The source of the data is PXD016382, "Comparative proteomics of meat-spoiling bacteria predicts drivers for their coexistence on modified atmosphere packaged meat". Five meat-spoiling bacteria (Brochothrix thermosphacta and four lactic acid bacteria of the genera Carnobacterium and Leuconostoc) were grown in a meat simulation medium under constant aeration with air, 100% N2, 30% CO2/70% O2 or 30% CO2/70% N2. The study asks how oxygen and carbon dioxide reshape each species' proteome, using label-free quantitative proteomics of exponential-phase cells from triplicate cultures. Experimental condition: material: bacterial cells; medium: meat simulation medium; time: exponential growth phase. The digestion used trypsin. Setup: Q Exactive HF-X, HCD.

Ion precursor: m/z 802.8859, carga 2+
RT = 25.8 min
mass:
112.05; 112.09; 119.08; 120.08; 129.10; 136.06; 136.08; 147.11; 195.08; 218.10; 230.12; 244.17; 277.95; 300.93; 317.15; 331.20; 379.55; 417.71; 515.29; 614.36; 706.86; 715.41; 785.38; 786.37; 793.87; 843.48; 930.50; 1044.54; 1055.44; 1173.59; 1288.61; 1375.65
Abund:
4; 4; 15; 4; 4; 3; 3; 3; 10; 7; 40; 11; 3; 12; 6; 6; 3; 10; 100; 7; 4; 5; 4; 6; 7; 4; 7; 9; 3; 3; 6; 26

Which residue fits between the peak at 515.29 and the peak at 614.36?
Gap: 99.07 | Match: valine (V) | Residue mass: 99.07

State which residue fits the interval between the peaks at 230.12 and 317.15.
That is a gap of 87.03, so it matches serine (S) (residue mass 87.03).

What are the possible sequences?
TQSDENSQTVPSSPK - confident

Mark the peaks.
129.10 y(1)-H2O; 147.11 y(1); 230.12 b(2); 244.17 y(2); 317.15 b(3); 331.20 y(3); 515.29 y(5); 614.36 y(6); 715.41 y(7); 930.50 y(9); 1044.54 y(10); 1173.59 y(11); 1288.61 y(12); 1375.65 y(13)

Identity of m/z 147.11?
The signal at m/z 147.11 is annotated y(1): the last residue (K), charge 1+.

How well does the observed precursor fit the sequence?
Calculated m/z 802.8736 implies an error of +15.4 ppm.

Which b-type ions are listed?
b2 and b3.

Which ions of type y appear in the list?
y1, y2, y3, y5, y6, y7, y9, y10, y11, y12 and y13.